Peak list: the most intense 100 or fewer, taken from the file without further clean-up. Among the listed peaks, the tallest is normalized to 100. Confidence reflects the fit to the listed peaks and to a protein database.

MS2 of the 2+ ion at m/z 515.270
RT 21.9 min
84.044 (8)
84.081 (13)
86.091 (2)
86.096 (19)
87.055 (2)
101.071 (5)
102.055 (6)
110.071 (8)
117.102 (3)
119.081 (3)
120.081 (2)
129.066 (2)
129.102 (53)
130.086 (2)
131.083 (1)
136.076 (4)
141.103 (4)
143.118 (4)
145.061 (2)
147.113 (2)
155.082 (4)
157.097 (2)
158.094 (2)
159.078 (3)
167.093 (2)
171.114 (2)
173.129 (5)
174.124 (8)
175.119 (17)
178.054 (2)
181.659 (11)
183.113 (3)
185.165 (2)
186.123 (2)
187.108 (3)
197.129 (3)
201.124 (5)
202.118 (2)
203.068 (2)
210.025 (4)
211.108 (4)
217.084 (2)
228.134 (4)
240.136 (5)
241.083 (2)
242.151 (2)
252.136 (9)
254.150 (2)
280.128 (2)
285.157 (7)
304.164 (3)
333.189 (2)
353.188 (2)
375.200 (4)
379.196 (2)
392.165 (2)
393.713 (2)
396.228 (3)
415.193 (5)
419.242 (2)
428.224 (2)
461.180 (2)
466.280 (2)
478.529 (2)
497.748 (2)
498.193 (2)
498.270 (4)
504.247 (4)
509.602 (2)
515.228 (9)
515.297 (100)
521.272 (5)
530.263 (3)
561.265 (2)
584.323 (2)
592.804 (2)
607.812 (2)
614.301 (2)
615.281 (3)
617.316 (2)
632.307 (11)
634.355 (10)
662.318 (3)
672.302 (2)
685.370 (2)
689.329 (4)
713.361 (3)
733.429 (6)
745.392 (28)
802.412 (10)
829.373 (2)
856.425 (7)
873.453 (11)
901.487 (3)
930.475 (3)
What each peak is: 175.12 y1 | 304.16 y2 | 375.20 y3 | 504.25 y4 | 561.27 y5 | 689.33 y6 | 802.41 y7 | 228.13 b2 | 158.09 y1-NH3 | 672.30 y6-NH3 | 211.11 b2-NH3 | 87.06 a1 | 84.04 E-H2O immonium | 86.10 L/I immonium | 101.07 Q immonium | 102.06 E immonium
Suggested sequence: NLLQGEAER [very strong]
Mods: none
Theoretical neutral mass: 1028.5251 Da
Share of listed intensity explained: 17%
Bond coverage: 7 of 8
Source protein: M.musculus H19 mRNA (H19, Q61639)
Location: 78-86
Precursor neutral mass: 1028.525 Da
Order taken from the database: N1-L2

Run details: Derived from Mus musculus. Sample conditions: material: keratinocytes; genotype: Cre-inducible TurboID-MAP3K1 transgenic. The digest was prepared with trypsin. Run on Orbitrap Eclipse, fragmented with HCD.